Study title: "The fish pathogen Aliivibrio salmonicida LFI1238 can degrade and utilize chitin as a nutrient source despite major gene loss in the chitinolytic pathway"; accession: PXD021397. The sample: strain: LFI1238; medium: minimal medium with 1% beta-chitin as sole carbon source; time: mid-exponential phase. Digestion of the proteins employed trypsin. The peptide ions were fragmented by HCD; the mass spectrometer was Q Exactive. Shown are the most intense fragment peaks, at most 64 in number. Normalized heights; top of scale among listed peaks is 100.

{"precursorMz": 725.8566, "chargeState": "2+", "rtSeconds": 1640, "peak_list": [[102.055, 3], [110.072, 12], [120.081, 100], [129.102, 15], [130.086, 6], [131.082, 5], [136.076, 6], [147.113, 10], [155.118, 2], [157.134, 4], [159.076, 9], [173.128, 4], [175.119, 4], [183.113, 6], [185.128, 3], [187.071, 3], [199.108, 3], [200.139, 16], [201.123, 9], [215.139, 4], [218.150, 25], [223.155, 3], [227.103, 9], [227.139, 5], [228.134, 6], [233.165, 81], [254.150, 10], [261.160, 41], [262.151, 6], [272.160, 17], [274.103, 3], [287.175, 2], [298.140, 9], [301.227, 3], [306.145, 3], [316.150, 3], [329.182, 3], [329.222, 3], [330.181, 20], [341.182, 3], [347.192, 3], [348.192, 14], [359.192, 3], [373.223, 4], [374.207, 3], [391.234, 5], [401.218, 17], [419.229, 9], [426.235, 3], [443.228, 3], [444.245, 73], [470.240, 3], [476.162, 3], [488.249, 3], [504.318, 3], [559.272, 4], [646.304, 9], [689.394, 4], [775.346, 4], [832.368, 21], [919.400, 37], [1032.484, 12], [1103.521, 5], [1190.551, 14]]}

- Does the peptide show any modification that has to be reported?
  Nope.

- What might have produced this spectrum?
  {"FLSALSGESDPEAK": "99%"}

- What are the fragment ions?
  102.055 E immonium; 120.081 F immonium; 129.102 y1-18; 130.086 y1-17; 131.082 SA-28 internal; 147.113 y1; 157.134 AL-28 internal; 159.076 SA internal; 185.128 AL internal; 187.071 GE internal; 199.108 PE-28 internal; 200.139 y2-18; 201.123 y2-17; 218.150 y2; 227.103 PE internal; 233.165 a2; 254.150 LSA-18 internal; 261.160 b2; 272.160 LSA internal; 274.103 SGE internal; 298.140 PEA internal; 329.182 y3-18; 330.181 b3-18; 347.192 y3; 348.192 b3; 359.192 SALS internal; 391.234 a4; 401.218 b4-18; 419.229 b4; 426.235 y4-18; 444.245 y4; 559.272 y5; 646.304 y6; 775.346 y7; 832.368 y8; 919.400 y9; 1032.484 y10; 1103.521 y11; 1190.551 y12